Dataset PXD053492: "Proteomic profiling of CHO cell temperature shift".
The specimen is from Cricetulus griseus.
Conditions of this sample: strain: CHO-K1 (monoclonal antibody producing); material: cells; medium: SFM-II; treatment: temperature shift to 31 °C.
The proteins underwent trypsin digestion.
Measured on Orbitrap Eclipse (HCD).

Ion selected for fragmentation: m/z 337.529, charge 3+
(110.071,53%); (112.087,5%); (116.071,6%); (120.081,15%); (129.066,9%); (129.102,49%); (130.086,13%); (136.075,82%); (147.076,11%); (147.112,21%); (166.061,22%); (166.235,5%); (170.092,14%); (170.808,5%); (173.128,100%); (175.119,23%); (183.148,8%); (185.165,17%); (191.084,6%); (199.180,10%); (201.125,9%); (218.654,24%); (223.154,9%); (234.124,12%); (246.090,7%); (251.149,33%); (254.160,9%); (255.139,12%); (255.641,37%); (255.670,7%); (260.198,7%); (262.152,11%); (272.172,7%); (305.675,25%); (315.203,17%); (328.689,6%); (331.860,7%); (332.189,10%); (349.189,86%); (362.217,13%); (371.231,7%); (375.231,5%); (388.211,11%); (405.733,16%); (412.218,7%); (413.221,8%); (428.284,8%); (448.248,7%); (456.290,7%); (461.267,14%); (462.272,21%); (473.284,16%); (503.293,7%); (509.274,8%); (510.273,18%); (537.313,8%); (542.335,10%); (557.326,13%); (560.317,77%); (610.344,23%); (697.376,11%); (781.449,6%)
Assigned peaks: 175.119 (y1); 262.152 (y2); 375.231 (y3); 503.293 (y5); 560.317 (y6); 697.376 (y7); 349.189 (y7^2); 405.733 (y8^2); 462.272 (y9^2); 201.125 (b2); 173.128 (a2); 331.860 (precursor-NH3^3); 110.071 (immonium H); 112.087 (immonium R-NH3)
Shortlist:
1) SIIHGGAISR - 0.99
Elemental formula: C43H75N15O13
Theoretical neutral mass: 1009.5669 Da
Bond coverage: 8 of 9
Precursor neutral mass: 1009.565 Da
Order not shown by the fragments: G6-A7